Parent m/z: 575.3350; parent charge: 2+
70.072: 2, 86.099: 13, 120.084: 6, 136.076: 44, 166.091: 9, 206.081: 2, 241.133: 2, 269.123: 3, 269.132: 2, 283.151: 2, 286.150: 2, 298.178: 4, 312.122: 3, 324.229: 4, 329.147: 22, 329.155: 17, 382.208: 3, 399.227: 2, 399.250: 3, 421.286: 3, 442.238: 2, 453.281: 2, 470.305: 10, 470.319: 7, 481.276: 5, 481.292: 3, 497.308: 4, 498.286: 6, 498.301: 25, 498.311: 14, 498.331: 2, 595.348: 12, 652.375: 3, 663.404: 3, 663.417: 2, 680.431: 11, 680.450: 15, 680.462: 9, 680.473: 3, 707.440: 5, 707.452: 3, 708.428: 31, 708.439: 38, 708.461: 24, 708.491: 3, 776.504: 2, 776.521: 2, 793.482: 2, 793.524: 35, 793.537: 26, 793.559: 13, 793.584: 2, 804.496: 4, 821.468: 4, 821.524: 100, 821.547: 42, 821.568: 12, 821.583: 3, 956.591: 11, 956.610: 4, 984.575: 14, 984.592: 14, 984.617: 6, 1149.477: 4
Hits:
1) RELVPLLYF	confident, 99%
Calculated monoisotopic mass: 1148.6594 Da
Intensity explained: 51%
Fragment annotation: [(86.10, "L/I immonium"), (136.08, "Y immonium"), (269.12, "b2-17"), (286.15, "b2"), (298.18, "b5^2"), (324.23, "internal PLL"), (329.15, "y2"), (382.21, "b3-17"), (442.24, "y3"), (470.31, "a4"), (481.28, "b4-17"), (498.30, "b4"), (595.35, "b5"), (652.38, "y5"), (708.44, "b6"), (793.52, "a7"), (804.50, "b7-17"), (821.52, "b7"), (956.59, "a8"), (984.59, "b8")]

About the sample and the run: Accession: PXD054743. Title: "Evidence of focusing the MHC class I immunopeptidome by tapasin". The sample under study is from Homo sapiens. Conditions of this sample: strain: LCL 721.220; material: B-lymphoblast cell line; genotype: HLA-B*44:05 W147A mutant with tapasin; extract: MHC class I immunoaffinity purified peptides, acid eluted; fraction: 1. These are peptides measured without any protease digest. Analysis was carried out on TripleTOF 5600.